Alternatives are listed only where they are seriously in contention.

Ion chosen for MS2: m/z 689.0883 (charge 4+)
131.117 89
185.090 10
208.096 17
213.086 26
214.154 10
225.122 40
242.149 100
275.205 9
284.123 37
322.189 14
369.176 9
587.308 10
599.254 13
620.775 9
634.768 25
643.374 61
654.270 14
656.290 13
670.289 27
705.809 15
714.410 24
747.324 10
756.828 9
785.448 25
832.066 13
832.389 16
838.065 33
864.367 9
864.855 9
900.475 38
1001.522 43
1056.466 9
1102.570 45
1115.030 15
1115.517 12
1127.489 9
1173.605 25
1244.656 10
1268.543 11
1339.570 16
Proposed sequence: LQPDAPSGEKGDGDAAAATTDAAPAAEKK (90%)
Formula: C114H185N33O46; Precursor mass error: +3.2 ppm; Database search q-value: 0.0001; Protein's organism: Caenorhabditis elegans; Residues whose order the peaks leave open: L1-Q2, P3-A5, P6-A17, P24-E27
Explained peaks: 185.090 (internal-PS) | 213.086 (internal-PD) | 214.154 (a2+) | 225.122 (b2-NH3+) | 242.149 (b2+) | 275.205 (y2+) | 284.123 (internal-PDA) | 322.189 (y6++) | 369.176 (internal-PAAE) | 587.308 (y12++) | 643.374 (y6+) | 714.410 (y7+) | 785.448 (y8+) | 838.065 (y27+++) | 900.475 (y9+) | 1001.522 (y10+) | 1102.570 (y11+) | 1115.030 (y24++) | 1173.605 (y12+)

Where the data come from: The sample analysed here came from Caenorhabditis elegans. Conditions of this sample: material: embryos; treatment: heat stress (26 °C); extract: GFP-Trap immunoprecipitation. Protease for the digest: trypsin. Precursors were fragmented using HCD; instrument: Orbitrap Exploris 480.